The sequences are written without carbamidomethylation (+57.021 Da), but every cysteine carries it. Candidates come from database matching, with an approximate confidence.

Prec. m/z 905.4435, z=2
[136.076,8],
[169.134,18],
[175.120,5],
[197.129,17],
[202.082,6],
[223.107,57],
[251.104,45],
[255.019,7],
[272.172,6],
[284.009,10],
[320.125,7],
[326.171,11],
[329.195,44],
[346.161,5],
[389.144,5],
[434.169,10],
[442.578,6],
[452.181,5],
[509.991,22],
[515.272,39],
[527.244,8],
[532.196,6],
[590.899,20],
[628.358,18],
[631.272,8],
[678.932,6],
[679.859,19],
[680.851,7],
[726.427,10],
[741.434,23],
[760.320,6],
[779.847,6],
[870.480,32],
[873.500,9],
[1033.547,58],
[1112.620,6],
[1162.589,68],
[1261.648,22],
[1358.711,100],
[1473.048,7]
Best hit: SYSNPVEYELLWGPR
Estimated confidence: high
Theoretical neutral mass: 1808.8733 Da
Mass error: -0.5 ppm
Organism: Homo sapiens
Marked peaks:
  175.120 y1
  272.172 y2
  329.195 y3
  515.272 y4
  628.358 y5
  741.434 y6
  870.480 y7
  1033.547 y8
  1162.589 y9
  1261.648 y10
  1358.711 y11
  679.859 y11 2+
  251.104 b2
  452.181 b4
  320.125 b3-H2O
  434.169 b4-H2O
  532.196 b5-NH3
  631.272 b6-NH3
  760.320 b7-NH3
  223.107 a2
  169.134 PV-CO internal
  197.129 PV internal
  202.082 SN internal
  326.171 PVE internal
  136.076 immonium Y

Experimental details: Sample: Homo sapiens. Fragmentation used: HCD.